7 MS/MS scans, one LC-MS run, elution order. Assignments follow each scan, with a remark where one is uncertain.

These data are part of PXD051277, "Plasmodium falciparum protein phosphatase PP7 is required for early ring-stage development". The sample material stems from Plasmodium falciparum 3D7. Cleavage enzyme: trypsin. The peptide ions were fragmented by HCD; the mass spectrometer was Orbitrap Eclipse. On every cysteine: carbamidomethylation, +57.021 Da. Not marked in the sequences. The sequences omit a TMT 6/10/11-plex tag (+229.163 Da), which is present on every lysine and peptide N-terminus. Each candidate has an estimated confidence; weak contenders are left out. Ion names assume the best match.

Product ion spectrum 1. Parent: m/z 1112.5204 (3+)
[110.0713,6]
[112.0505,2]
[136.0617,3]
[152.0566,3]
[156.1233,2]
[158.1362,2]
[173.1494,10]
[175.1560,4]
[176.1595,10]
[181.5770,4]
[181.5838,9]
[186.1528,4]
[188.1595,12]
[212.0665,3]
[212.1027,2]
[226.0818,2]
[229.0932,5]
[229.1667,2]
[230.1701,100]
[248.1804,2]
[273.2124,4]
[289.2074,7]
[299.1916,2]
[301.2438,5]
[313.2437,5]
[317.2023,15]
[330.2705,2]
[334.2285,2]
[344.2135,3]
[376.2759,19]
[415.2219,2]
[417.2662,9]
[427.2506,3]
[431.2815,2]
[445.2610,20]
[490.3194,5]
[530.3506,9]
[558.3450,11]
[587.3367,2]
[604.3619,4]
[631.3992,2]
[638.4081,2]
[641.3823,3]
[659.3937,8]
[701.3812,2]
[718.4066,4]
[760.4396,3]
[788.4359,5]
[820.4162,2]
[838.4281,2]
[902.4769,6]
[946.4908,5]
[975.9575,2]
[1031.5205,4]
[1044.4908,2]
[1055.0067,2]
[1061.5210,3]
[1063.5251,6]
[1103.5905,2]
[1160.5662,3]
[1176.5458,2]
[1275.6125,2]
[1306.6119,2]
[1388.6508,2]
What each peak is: 230.1701 whole tag | 445.2610 b2+ | 376.2759 y1+ | 317.2023 b1+ | 558.3450 b3+ | 417.2662 a2+ | 530.3506 a3+ | 659.3937 b4+ | 289.2074 a1+ | 902.4769 b6+ | 946.4908 y6+ | 788.4359 b5+ | 490.3194 y2+ | 604.3619 y3+ | 1031.5205 b7+ | 718.4066 y4+ | 427.2506 b2-H2O+ | 1160.5662 b8+ | 1061.5210 y7+ | 641.3823 b4-H2O+ | 760.4396 a5+ | 587.3367 y3-NH3+ | 631.3992 a4+ | 1388.6508 b10+ | 1044.4908 y7-NH3+ | 701.3812 y4-NH3+ | 1176.5458 y8+ | 1275.6125 y9+
Plausible peptides:
  SQLTENEENNM(+15.99)KS(+79.97)VDDNNNNNK at M+1 | very high, 99%
Elemental formula: C122[13C]12H220N36[15N]3O55PS
Cleavages seen: 17 of 21
Source protein: NOT family protein, putative (PF3D7_1417200, Q8ILS4)
Location: 1230-1251

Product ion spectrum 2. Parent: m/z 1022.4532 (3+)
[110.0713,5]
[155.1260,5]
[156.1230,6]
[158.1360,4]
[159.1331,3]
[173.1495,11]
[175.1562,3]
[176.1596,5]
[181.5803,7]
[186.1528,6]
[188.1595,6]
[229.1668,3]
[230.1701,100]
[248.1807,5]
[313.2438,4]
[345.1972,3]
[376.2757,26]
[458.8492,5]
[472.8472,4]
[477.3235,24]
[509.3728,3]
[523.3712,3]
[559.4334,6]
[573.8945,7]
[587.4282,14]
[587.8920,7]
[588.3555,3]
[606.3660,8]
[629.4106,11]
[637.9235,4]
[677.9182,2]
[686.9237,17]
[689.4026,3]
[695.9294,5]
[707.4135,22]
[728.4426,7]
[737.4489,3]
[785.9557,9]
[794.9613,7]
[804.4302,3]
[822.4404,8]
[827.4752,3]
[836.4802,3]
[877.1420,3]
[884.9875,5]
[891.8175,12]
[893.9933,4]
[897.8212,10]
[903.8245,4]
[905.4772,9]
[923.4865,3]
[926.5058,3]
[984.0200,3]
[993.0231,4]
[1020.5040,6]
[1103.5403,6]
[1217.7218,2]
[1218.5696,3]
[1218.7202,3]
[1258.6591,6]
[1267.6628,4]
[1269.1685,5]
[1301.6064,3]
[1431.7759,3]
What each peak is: 230.1701 whole tag | 376.2757 y1+ | 477.3235 y2+ | 707.4135 y4+ | 686.9237 b6-H3PO4++ | 587.4282 b1+ | 629.4106 b5-H3PO4++ | 905.4772 y6-H3PO4+ | 606.3660 y3+ | 822.4404 y5+ | 587.8920 b4++ | 1020.5040 y7-H3PO4+ | 559.4334 a1+ | 472.8472 b2++ | 523.3712 b3++ | 689.4026 y4-H2O+ | 804.4302 y5-H2O+ | 588.3555 y3-H2O+
Plausible peptides:
  KKTET(+79.97)DT(+79.97)DT(+79.97)DT(+79.97)DTETK | high, 95%
Elemental formula: C104[13C]16H205N23[15N]4O56P4
Precursor error: -0.5 ppm
Cleavages seen: 9 of 15
Source protein: Uncharacterized protein (PF3D7_1419400, Q8ILQ6)
Location: 1756-1771

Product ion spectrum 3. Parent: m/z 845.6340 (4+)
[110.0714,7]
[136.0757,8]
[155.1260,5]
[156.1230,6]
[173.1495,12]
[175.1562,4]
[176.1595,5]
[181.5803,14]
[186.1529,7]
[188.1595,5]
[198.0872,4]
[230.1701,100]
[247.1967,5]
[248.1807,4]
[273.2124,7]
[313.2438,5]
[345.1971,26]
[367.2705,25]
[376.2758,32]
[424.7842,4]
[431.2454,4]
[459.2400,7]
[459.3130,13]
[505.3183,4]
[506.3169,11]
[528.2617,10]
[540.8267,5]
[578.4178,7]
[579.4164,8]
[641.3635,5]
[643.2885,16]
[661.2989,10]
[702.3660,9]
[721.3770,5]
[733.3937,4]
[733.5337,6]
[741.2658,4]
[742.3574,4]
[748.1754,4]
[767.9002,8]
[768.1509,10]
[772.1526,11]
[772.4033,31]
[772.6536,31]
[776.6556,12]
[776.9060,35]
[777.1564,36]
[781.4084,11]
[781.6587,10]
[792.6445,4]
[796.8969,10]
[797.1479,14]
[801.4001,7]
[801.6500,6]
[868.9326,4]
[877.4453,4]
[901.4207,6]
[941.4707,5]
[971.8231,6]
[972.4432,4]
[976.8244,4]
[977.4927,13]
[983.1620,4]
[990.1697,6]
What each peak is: 230.1701 whole tag | 376.2758 y1+ | 345.1971 b1+ | 367.2705 y2++ | 643.2885 b4-H3PO4+ | 506.3169 y4++ | 528.2617 b3-H3PO4+ | 136.0757 immonium Y | 459.2400 b2+ | 733.5337 y2+ | 641.3635 y7-H3PO4++ | 540.8267 y5-H3PO4++ | 742.3574 b5-H3PO4+ | 424.7842 y3++ | 741.2658 b4+ | 431.2454 a2+ | 972.4432 b7-H3PO4+
Plausible peptides:
  DNS(+79.97)DVTEYKENS(+79.97)SNS(+79.97)YDKK | low, 45%
  DNS(+79.97)DVTEY(+79.97)KENSSNS(+79.97)YDKK | very low, 15%
  DNS(+79.97)DVTEYKENS(+79.97)S(+79.97)NSYDKK | very low, 10%
  DNS(+79.97)DVT(+79.97)EYKENSSNS(+79.97)YDKK | very low, 5%
  another sequence or form | very low, 25%
Too few site-determining ions to place the modification firmly.

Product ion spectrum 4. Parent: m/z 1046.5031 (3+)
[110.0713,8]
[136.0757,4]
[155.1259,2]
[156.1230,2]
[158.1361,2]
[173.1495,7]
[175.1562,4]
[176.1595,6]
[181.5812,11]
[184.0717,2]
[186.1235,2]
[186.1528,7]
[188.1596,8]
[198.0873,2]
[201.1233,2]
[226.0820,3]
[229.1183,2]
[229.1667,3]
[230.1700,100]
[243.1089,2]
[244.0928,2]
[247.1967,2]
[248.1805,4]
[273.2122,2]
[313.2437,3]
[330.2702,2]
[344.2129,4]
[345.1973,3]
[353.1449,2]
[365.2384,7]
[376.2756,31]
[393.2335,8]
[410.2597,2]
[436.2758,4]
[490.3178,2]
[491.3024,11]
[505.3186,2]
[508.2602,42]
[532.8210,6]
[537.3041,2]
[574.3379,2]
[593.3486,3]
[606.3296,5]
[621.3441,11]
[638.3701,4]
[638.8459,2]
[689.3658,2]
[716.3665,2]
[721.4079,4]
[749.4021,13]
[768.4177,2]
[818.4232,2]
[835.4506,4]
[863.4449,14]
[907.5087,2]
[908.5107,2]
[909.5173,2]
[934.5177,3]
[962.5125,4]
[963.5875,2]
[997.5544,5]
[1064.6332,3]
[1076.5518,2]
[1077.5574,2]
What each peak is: 230.1700 whole tag | 508.2602 b2+ | 376.2756 y1+ | 863.4449 b5+ | 749.4021 b4+ | 621.3441 b3+ | 491.3024 y2+ | 393.2335 b1+ | 365.2384 a1+ | 532.8210 y5++ | 606.3296 y3+ | 835.4506 a5+ | 962.5125 b6+ | 136.0757 immonium Y | 721.4079 a4+ | 1064.6332 y5+ | 593.3486 a3+ | 934.5177 a6+ | 226.0820 internal NE-H2O | 1077.5574 b7+ M+1 | 689.3658 internal DTKD | 201.1233 internal DL-CO | 1076.5518 b7+ | 768.4177 y9++ | 244.0928 internal NE | 243.1089 internal QN | 229.1183 internal DL | 963.5875 y4+ | 574.3379 internal DTK
Plausible peptides:
  YDLQNVNS(+79.97)NEDLNEDTKDDK at M+1 | very high, 98%
Elemental formula: C120[13C]12H210N30[15N]3O52P
Cleavages seen: 13 of 19
Source protein: RNA-binding protein, putative (PF3D7_0728900, C0H4P9)
Location: 442-461

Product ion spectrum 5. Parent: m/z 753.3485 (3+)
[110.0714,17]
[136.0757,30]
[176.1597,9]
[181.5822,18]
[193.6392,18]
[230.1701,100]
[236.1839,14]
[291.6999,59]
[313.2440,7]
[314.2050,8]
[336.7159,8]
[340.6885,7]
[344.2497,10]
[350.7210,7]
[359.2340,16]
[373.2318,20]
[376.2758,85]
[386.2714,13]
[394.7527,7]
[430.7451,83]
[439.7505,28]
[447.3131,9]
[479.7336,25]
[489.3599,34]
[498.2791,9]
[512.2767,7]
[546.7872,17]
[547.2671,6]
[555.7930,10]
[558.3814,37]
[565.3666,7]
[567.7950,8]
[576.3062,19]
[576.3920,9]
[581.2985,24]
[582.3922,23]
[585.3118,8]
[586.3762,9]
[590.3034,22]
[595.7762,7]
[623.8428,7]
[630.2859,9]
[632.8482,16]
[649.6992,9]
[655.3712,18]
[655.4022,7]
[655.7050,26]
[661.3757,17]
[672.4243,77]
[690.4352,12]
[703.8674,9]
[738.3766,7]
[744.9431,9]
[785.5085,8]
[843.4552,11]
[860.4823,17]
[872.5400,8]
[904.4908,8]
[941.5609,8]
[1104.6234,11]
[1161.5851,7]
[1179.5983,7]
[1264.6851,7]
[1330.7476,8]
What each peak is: 230.1701 whole tag | 376.2758 y1+ | 430.7451 b5-H3PO4++ | 672.4243 y4-H3PO4+ | 291.6999 b3-H3PO4++ | 558.3814 y3-H3PO4+ | 489.3599 y2+ | 136.0757 immonium Y | 479.7336 b5++ | 582.3922 b3-H3PO4+ | 373.2318 b4-H3PO4++ | 193.6392 b1++ | 860.4823 b5-H3PO4+ | 386.2714 b1+ | 785.5085 y5-H3PO4+ | 872.5400 y6-H3PO4+ | 336.7159 y4-H3PO4++ | 512.2767 b6-H3PO4++ | 340.6885 b3++ | 595.7762 b7-H3PO4++
Plausible peptides:
  RIT(+79.97)YDYS(+79.97)SINS(+79.97)LK | moderate, 65%
  RIT(+79.97)YDYS(+79.97)S(+79.97)INSLK | very low, 30%
Too few site-determining ions to place the modification firmly.
Source protein: Uncharacterized protein (PF3D7_1021700, Q8IJI6)
Location: 3216-3228

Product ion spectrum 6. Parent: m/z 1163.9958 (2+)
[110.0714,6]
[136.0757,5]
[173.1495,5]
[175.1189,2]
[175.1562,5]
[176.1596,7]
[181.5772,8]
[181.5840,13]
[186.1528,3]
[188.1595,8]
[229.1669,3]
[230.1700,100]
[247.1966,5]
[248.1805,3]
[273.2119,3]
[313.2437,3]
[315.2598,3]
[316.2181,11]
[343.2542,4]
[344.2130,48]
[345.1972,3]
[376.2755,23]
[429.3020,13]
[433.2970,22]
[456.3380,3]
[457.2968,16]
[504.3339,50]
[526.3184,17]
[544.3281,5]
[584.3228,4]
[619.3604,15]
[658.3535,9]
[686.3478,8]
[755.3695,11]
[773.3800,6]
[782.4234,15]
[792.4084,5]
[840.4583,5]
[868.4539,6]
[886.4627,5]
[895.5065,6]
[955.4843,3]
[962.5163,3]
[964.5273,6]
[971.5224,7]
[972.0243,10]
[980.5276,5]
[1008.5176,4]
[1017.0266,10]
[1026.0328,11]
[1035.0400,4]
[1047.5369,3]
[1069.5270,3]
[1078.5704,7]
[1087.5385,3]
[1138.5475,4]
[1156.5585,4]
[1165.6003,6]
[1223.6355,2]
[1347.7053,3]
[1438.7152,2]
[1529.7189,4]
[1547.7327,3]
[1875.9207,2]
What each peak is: 230.1700 whole tag | 504.3339 y3+ | 344.2130 b1+ | 376.2755 y1+ | 433.2970 y2+ | 526.3184 b3-H2O+ | 457.2968 b2+ | 782.4234 y5+ | 619.3604 y4+ | 429.3020 a2+ | 316.2181 a1+ | 686.3478 b4-H2O+ | 1078.5704 y8-H3PO4+ | 773.3800 b5-H3PO4+ | 964.5273 y7-H3PO4+ | 895.5065 y6+ | 544.3281 b3+ | 136.0757 immonium Y | 886.4627 b6-H3PO4+
Plausible peptides:
  NLSCS(+79.97)LS(+79.97)NS(+79.97)IYDAGK | high, 90%
  NLS(+79.97)CSLS(+79.97)NS(+79.97)IYDAGK | very low, 10%
Too few site-determining ions to place the modification firmly.
Elemental formula: C83[13C]8H152N21[15N]2O39P3S
Precursor error: +0.4 ppm
Cleavages seen: 9 of 14
Source protein: Bromodomain protein 2, putative (PF3D7_1212900, Q8I5S4)
Location: 283-297

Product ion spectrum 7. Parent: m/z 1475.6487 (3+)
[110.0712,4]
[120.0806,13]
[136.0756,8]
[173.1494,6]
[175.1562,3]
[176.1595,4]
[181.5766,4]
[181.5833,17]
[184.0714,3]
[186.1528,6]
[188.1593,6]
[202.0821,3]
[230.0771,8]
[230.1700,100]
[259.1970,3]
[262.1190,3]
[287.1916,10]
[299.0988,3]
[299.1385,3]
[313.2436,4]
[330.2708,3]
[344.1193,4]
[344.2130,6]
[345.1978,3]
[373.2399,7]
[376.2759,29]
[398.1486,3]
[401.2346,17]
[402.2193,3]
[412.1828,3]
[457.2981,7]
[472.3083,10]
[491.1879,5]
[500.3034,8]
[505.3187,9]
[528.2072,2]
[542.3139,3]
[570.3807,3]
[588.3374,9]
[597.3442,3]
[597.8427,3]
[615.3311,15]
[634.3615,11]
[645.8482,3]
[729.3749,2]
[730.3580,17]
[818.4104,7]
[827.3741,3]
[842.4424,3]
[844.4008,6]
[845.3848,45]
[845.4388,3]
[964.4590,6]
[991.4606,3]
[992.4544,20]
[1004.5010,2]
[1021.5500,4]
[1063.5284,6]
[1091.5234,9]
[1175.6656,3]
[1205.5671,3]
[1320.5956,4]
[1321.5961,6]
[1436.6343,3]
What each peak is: 230.1700 whole tag | 845.3848 b6+ | 376.2759 y1+ | 992.4544 b7+ | 401.2346 b2+ | 730.3580 b5+ | 615.3311 b4+ | 120.0806 immonium F | 634.3615 y3+ | 287.1916 b1+ | 472.3083 a3+ | 588.3374 y6-H2O++ | 505.3187 y2+ | 1091.5234 b8+ | 136.0756 immonium Y | 230.0771 internal ND | 500.3034 b3+ | 373.2399 a2+ | 818.4104 y5-H2O+ | 964.4590 a7+ | 1321.5961 b10+ M+1 | 1063.5284 a8+ | 491.1879 internal NDNF | 1320.5956 b10+ | 344.1193 internal NDN | 1175.6656 y6-H2O+ | 827.3741 b6-H2O+ | 184.0714 internal SN-H2O | 259.1970 a1+ | 597.8427 y6++ M+1 | 262.1190 internal NF | 597.3442 y6++ | 645.8482 y7-H2O++ | 1205.5671 b9+ | 202.0821 internal SN
Plausible peptides:
  GNVN(+0.98)DDFVNDNFIY(+79.97)YDSNIDDIY(+79.97)DKSDEEK at M+1 | high, 90%
Elemental formula: C179[13C]12H280N39[15N]3O74P2
Cleavages seen: 14 of 29
Source protein: Ubiquitin-like protein, putative (PF3D7_0922100, Q8I2T2)
Location: 1274-1303